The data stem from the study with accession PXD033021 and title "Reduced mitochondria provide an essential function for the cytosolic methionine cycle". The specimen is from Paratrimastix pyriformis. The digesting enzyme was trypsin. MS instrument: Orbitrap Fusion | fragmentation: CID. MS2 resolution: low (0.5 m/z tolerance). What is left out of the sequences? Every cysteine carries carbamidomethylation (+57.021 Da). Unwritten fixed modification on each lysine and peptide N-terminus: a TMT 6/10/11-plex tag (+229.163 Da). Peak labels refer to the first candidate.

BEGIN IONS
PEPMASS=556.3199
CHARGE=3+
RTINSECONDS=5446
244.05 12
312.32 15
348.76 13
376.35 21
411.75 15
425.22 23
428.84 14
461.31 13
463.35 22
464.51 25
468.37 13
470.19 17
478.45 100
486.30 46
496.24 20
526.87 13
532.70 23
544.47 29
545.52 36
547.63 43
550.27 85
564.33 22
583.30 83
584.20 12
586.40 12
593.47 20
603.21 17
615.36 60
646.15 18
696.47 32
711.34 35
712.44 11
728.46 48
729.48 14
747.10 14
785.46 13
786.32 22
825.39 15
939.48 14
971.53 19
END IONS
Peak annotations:
y2+ 312.32
y3+ 425.22
y4+ 496.24
y5+ 583.30
y6+ 696.47
y6++ 348.76
y7+ 825.39
y8+ 939.48
y8++ 470.19
y9++ 526.87
b3+ 544.47
b4+ 615.36
b5+ 728.46
b7+ 971.53
b7++ 486.30
b9++ 586.40
b12++ 747.10
y8-H2O++ 461.31
p-H2O+++ 550.27
y5+ 13C 584.20
b5+ 13C 729.48
Best candidate: NISAINELSAIHR, very high, 99%
Modifications: only the fixed ones
Formula: C69[13C]4H124N21[15N]O22
Calculated monoisotopic mass: 1665.9365 Da
Precursor mass error: +0.8 ppm
Intensity explained: 55%
Cleavages seen: 10 of 12
Measured neutral mass: 1665.938 Da
Order not fixed by the main ion series: N1-S3